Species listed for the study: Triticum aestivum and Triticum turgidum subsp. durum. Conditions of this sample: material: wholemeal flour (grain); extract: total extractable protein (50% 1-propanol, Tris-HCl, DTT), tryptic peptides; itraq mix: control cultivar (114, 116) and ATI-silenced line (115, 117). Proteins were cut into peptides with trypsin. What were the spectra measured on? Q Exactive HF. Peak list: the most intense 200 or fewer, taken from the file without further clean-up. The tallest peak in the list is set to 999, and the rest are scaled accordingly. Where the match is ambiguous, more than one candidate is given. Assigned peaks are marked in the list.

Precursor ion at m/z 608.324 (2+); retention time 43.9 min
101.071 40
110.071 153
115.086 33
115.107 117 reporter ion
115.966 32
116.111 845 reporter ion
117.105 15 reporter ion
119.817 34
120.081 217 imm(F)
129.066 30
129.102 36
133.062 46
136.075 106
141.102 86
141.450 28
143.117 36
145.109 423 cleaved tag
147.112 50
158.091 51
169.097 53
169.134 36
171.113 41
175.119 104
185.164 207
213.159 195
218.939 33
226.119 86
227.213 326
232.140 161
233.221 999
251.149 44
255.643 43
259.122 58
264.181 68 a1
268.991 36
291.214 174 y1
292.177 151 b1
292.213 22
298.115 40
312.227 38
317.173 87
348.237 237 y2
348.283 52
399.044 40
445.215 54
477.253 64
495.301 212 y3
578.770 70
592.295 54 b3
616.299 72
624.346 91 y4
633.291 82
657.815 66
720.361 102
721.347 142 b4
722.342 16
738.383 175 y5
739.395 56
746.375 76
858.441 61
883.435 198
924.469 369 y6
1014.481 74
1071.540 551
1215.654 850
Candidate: [+144.1021]-FWNEFGK[+144.1021] (0.99)
Theoretical neutral mass: 1214.6328 Da; Precursor neutral mass: 1214.633 Da; Order not shown by the fragments: none